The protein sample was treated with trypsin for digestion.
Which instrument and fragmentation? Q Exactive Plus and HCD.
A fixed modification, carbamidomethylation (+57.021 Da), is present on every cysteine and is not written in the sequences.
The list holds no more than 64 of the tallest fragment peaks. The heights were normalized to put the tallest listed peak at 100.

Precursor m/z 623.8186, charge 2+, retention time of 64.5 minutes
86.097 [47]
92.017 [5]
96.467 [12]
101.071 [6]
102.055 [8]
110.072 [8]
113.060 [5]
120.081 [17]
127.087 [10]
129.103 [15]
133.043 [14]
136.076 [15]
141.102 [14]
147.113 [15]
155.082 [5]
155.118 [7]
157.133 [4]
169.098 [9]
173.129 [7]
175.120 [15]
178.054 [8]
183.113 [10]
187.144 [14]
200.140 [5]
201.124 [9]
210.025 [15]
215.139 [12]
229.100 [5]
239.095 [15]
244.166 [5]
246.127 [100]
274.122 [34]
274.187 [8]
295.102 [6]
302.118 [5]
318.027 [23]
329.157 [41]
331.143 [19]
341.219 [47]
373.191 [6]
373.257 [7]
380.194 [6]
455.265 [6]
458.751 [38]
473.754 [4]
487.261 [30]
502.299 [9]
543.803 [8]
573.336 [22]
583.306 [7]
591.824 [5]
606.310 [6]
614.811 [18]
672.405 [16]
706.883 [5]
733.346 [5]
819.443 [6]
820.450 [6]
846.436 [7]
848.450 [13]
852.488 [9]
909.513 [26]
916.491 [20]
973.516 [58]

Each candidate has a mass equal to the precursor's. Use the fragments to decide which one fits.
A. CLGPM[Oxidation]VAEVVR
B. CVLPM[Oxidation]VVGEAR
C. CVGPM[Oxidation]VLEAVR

A.

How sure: firm
What each peak is:
  175.120 y(1)
  274.187 y(2)
  373.257 y(3)
  502.299 y(4)
  573.336 y(5)
  672.405 y(6)
  819.443 y(7)
  916.491 y(8)
  458.751 y(8)(2+)
  973.516 y(9)
  487.261 y(9)(2+)
  543.803 y(10)(2+)
  274.122 b(2)
  331.143 b(3)
  909.513 y(9)-CH4SO
  455.265 y(9)-CH4SO(2+)
  133.043 a(1)
  246.127 a(2)
  591.824 p-CH4SO(2+)
  614.811 p-H2O(2+)
  127.087 internal GP-CO
  155.082 internal GP
  302.118 internal GPM[Oxidation]
  86.097 imm. L/I
  102.055 imm. E
  820.450 y(7) 13C